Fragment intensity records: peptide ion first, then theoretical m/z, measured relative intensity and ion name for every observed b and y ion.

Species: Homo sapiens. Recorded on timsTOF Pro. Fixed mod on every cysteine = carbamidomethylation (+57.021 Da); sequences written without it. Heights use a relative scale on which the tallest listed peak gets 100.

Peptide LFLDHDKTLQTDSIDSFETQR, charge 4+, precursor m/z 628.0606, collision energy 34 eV
261.160 61 b2
303.178 57 y2
404.225 62 y3
485.753 80 b8(2+)
533.268 59 y4
626.330 39 b5
680.336 46 y5
714.362 72 b12(2+)
741.357 46 b6
757.878 50 b13(2+)
767.368 100 y6
814.420 46 b14(2+)
871.933 26 b15(2+)
882.395 39 y7
988.984 60 b17(2+)

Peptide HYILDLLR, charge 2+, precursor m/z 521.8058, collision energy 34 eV
301.130 91 b2
401.287 84 y3
414.214 66 b3
516.314 100 y4
527.298 72 b4
629.398 87 y5
742.482 93 y6
905.545 99 y7

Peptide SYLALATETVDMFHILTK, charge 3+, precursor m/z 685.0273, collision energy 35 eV
251.103 83 b2
361.245 32 y3
364.187 48 b3
435.224 82 b4
474.329 67 y4
611.388 42 y5
619.345 100 b6
667.345 61 y11(2+)
717.869 30 y12(2+)
758.456 15 y6
809.929 62 y14(2+)
845.448 85 y15(2+)
889.496 29 y7
1004.523 63 y8
1103.592 28 y9
1204.639 44 y10
1333.682 29 y11

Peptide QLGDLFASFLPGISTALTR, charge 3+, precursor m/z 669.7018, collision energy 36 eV
389.251 51 y3
458.267 100 y9(2+)
460.288 20 y4
527.282 36 b5
648.367 62 y6
674.351 62 b6
745.388 29 b7
761.452 30 y7
818.473 42 y8
832.420 60 b8
915.526 67 y9